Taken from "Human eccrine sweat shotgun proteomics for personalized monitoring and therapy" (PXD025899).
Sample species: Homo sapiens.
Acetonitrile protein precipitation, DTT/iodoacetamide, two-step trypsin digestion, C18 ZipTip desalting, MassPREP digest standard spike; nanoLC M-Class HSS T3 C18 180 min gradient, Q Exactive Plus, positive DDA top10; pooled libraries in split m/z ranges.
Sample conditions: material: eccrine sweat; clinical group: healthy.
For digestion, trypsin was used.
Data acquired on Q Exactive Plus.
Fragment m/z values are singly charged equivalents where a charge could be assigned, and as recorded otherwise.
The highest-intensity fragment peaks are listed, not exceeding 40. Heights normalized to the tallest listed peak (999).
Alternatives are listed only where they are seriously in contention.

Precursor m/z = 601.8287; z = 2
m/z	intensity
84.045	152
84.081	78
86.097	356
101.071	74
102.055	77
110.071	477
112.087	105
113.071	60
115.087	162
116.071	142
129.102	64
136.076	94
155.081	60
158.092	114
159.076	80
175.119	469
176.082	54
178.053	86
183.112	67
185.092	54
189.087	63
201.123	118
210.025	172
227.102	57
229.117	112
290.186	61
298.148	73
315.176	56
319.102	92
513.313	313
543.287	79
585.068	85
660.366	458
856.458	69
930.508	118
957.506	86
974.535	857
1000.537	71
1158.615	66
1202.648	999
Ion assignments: 175.12 [y1], 660.37 [y6], 974.54 [y9], 229.12 [b2], 543.29 [b5], 158.09 [y1-NH3], 856.46 [y8-NH3], 957.51 [y9-NH3], 201.12 [a2], 1202.65 [prec], 315.18 [int. TGR], 86.10 [immonium L/I], 112.09 [immonium R-NH3]
Match: LDTGRPSTTVR, possible, 60%
Precursor neutral mass: 1201.643 Da